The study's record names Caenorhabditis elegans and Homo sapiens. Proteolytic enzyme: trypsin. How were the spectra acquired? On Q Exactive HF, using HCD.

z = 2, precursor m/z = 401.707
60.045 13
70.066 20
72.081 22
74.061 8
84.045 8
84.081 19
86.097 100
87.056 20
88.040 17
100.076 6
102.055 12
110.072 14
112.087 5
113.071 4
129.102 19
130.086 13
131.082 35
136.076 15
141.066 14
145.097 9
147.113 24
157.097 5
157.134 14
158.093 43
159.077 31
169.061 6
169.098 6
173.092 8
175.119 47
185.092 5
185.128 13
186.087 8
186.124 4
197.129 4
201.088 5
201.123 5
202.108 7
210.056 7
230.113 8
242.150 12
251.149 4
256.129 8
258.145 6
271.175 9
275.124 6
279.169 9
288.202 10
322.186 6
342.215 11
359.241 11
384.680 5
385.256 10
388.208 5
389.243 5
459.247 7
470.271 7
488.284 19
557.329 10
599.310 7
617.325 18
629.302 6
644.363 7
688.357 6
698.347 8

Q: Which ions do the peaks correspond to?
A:
175.119 → y1 +R
288.202 → y2 +L
359.241 → y3 +A
488.284 → y4 +E
617.325 → y5 +E
688.357 → y6 +A
186.087 → b2 +NA
271.175 → y2-NH3
342.215 → y3-NH3
470.271 → y4-H2O
599.310 → y5-H2O
169.061 → b2-NH3
87.056 → a1
158.093 → a2
84.045 → Imm-E-H2O
86.097 → Imm-L/I
102.055 → Imm-E
112.087 → Imm-R-NH3

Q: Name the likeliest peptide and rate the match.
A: NAEEALR
Assignment confidence: 0.99